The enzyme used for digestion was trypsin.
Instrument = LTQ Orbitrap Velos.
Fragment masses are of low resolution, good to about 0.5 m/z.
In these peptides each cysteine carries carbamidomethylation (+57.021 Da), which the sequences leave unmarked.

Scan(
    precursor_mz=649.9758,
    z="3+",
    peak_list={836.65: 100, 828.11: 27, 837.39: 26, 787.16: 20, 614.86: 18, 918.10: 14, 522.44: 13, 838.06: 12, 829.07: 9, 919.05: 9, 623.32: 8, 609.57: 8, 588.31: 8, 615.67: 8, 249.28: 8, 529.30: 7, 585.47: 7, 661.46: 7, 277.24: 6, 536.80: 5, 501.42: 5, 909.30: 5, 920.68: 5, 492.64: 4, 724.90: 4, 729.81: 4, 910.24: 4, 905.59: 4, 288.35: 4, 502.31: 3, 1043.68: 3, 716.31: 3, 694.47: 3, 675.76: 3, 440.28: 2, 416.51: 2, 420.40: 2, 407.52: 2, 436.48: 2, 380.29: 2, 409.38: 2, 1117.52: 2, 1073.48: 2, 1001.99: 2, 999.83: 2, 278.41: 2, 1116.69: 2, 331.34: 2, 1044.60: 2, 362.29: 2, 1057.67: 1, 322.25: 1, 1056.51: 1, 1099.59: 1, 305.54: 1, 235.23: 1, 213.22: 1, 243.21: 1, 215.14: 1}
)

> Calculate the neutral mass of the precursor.
Evaluating 3 × (m/z − 1.00728) gives 1946.906 Da.

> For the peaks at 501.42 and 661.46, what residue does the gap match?
The difference is 160.04, which corresponds to cysteine (C) with carbamidomethylation, residue mass 160.03.

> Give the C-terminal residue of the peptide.
Residue: arginine (R).

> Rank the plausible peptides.
- LYVNDHYPNGNCNVLR (confident, 99%)

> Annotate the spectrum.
{"a2+": 249.28, "b2+": 277.24, "y2+": 288.35, "y4+": 501.42, "y9++": 522.44, "b5-NH3+": 588.31, "y5+": 661.46, "y12++": 729.81, "y13++": 787.16, "y14++": 836.65, "b7+": 905.59, "y15++": 918.10, "y9+": 1043.68, "y9+ M+1": 1044.60, "b9+": 1116.69}

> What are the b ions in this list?
b2, b7 and b9.

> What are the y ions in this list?
y2, y4, y5, y9, y12, y13, y14 and y15.